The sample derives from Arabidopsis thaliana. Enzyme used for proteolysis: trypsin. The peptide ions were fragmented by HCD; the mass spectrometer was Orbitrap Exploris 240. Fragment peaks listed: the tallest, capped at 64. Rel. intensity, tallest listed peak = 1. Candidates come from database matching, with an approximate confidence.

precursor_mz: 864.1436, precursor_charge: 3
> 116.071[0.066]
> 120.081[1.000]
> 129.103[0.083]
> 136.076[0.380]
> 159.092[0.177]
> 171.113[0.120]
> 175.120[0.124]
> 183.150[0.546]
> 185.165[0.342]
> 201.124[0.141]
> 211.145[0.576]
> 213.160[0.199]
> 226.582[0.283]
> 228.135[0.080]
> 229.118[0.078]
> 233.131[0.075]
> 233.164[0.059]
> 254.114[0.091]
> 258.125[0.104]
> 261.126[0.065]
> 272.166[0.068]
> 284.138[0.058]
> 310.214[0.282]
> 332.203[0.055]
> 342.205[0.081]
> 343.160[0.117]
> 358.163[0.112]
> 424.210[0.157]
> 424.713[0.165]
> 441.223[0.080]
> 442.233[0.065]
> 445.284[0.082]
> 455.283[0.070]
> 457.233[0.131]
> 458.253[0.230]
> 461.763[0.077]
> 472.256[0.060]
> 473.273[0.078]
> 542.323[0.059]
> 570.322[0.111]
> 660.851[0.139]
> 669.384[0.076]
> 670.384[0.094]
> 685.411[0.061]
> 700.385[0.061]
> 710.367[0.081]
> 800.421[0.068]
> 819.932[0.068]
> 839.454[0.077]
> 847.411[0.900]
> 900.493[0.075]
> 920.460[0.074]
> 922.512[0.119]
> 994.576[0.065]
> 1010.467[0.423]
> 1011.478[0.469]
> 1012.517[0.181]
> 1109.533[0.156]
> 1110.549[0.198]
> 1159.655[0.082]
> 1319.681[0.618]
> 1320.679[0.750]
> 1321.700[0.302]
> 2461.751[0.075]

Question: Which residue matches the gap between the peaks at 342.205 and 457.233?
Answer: The two peaks differ by 115.028; this matches aspartate (D), residue mass 115.027.

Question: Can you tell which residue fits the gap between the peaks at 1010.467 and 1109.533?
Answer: Gap: 99.066 | Match: valine (V) | Residue mass: 99.068

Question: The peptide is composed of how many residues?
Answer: Length: 22 residues.

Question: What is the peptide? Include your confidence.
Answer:
#1 LVEDIVGTLAFLPLVYPYEPWR (99%)

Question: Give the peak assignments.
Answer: 120.081 immonium F, 136.076 immonium Y, 159.092 immonium W, 175.120 y1, 183.150 internal LP-CO, 185.165 a2, 201.124 internal VE-CO, 211.145 internal LP, 213.160 b2, 229.118 internal VE, 233.131 internal YP-CO, 261.126 internal YP, 284.138 internal PW, 310.214 internal PLV, 342.205 b3, 358.163 internal EDI, 424.210 y6++, 424.713 y6++ M+1, 441.223 y3-NH3, 445.284 internal LAFL, 457.233 b4, 458.253 y3, 542.323 a5, 570.322 b5, 669.384 b6, 847.411 y6, 1010.467 y7, 1011.478 y7 M+1, 1109.533 y8, 1319.681 y10, 1320.679 y10 M+1